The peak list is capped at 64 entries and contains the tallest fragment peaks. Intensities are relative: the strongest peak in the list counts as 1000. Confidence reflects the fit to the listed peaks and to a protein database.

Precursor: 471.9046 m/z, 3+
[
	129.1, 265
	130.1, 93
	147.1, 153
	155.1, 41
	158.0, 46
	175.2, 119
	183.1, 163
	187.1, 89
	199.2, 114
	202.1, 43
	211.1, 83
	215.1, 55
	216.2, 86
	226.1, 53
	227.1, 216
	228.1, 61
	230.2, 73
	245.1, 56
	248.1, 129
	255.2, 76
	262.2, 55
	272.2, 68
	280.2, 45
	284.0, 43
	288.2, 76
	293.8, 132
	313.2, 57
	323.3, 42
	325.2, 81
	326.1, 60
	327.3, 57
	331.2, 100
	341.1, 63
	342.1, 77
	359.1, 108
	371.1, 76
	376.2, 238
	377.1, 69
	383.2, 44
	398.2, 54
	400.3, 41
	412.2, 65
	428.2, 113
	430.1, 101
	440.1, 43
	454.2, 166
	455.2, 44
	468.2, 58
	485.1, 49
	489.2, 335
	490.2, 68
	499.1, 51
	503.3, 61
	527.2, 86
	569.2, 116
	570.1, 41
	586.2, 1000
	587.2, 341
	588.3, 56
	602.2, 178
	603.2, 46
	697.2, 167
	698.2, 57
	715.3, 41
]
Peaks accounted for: y1-H2O = 129.1, y1 = 147.1, y2 = 248.1, b3-H3PO4 = 272.2, a3 = 342.1, y3-NH3 or y6^2 = 359.1, y3 = 376.2, y3 M+1 = 377.1, y4 = 489.2, y4 M+1 = 490.2, y5 = 602.2, y5 M+1 = 603.2, b6 = 697.2, b6 M+1 = 698.2
Match: CVS(+79.97)TLLDLIQTK
Assignment confidence: 50%
Not ruled out: CVST(+79.97)LLDLIQTK [40%]
Positional isomers that this scan does not fully resolve.

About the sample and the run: The sample material stems from Mus musculus. Sample conditions: material: spinal cord lysate; extract: SDS-PAGE gel slice, in-gel trypsin digest. Instrument used: Orbitrap Fusion Lumos. The fragment scans are low resolution (about ±0.5 m/z).